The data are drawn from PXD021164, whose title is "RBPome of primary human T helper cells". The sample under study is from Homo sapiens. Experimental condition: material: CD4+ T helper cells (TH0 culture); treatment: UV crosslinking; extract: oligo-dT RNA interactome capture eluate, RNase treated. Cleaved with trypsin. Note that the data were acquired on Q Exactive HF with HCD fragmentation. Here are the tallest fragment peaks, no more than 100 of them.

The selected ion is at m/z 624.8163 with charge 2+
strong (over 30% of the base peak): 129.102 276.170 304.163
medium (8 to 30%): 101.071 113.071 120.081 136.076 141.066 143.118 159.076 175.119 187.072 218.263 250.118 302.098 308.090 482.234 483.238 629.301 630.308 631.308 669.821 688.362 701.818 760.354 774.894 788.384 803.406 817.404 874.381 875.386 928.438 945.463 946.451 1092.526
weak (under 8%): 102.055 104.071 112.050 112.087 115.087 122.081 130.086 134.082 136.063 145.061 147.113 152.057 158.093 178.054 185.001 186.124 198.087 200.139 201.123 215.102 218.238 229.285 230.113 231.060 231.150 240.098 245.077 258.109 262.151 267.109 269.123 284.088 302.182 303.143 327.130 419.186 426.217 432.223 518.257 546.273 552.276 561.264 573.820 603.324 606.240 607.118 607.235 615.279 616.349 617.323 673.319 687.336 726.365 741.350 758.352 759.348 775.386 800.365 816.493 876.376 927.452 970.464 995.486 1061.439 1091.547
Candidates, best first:
1. (+57.02)-VFQEAVVDER, 85%
Precursor error: +2.7 ppm | Intensity explained: 39% | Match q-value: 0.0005 | Species: Homo sapiens | Residues whose order the peaks leave open: none
Fragment annotation: 129.102 (a1) | 276.170 (a2) | 304.163 (b2) | 175.119 (y1) | 945.463 (b8) | 817.404 (y7) | 120.081 (F immonium) | 688.362 (y6) | 928.438 (b8-NH3) | 1092.526 (y9) | 101.071 (Q immonium) | 518.257 (y4) | 617.323 (y5) | 432.223 (b3) | 927.452 (b8-H2O) | 158.093 (y1-NH3) | 419.186 (y3) | 112.087 (R-NH3 immonium) | 561.264 (b4) | 615.279 (b5-NH3) | 102.055 (E immonium) | 800.365 (y7-NH3)